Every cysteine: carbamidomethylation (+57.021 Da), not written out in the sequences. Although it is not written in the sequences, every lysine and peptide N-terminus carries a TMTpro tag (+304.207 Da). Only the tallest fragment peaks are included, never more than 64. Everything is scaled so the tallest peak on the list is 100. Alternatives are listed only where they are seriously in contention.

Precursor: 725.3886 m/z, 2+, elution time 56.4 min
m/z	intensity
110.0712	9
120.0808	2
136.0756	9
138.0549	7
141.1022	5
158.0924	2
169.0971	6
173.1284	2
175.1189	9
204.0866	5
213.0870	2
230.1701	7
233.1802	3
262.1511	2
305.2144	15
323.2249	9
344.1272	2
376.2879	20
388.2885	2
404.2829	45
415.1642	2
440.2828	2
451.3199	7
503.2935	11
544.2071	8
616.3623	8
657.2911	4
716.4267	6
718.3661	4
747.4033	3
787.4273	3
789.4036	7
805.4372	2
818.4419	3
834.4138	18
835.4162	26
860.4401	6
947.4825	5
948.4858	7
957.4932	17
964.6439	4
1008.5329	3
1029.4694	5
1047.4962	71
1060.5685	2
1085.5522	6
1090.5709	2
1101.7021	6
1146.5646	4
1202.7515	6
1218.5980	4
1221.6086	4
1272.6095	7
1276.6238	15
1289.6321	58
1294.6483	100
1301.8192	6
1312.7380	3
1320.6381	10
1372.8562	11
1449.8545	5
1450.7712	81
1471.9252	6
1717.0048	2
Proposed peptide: VPDMAEIQSR - 0.99
PTMs: only the fixed ones
Elemental formula: C55[13C]7H105N15[15N]2O20S
Mass error: +0.6 ppm
Bonds covered: 8 of 9
Protein's organism: Rattus norvegicus
Observed mass: 1448.763 Da
Order not shown by the fragments: P2-D3
Explained peaks:
110.0712	9	?
120.0808	2	?
136.0756	9	?
138.0549	7	?
141.1022	5	?
158.0924	2	y1-NH3
169.0971	6	?
173.1284	2	?
175.1189	9	y1
204.0866	5	?
213.0870	2	?
230.1701	7	?
233.1802	3	?
262.1511	2	y2
305.2144	15	tag ion
323.2249	9	?
344.1272	2	?
376.2879	20	a1
388.2885	2	?
404.2829	45	b1
415.1642	2	?
440.2828	2	?
451.3199	7	?
503.2935	11	y4
544.2071	8	?
616.3623	8	b3
657.2911	4	?
716.4267	6	?
718.3661	4	?
747.4033	3	b4
787.4273	3	?
789.4036	7	?
805.4372	2	?
818.4419	3	b5
834.4138	18	y7
835.4162	26	?
860.4401	6	?
947.4825	5	b6
948.4858	7	?
957.4932	17	?
964.6439	4	?
1008.5329	3	?
1029.4694	5	y9-NH3
1047.4962	71	?
1060.5685	2	b7
1085.5522	6	?
1090.5709	2	?
1101.7021	6	?
1146.5646	4	?
1202.7515	6	?
1218.5980	4	?
1221.6086	4	?
1272.6095	7	?
1276.6238	15	?
1289.6321	58	?
1294.6483	100	?
1301.8192	6	?
1312.7380	3	?
1320.6381	10	?
1372.8562	11	?
1449.8545	5	?
1450.7712	81	?
1471.9252	6	?
1717.0048	2	?

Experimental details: Sample source (organism): Rattus norvegicus. Recorded for this sample: material: hippocampus; time: young adult (8 weeks old at start); tmt mix: ethanol gavage and water gavage rats; fraction: 20. For digestion, trypsin was used. Instrument = Q Exactive HF.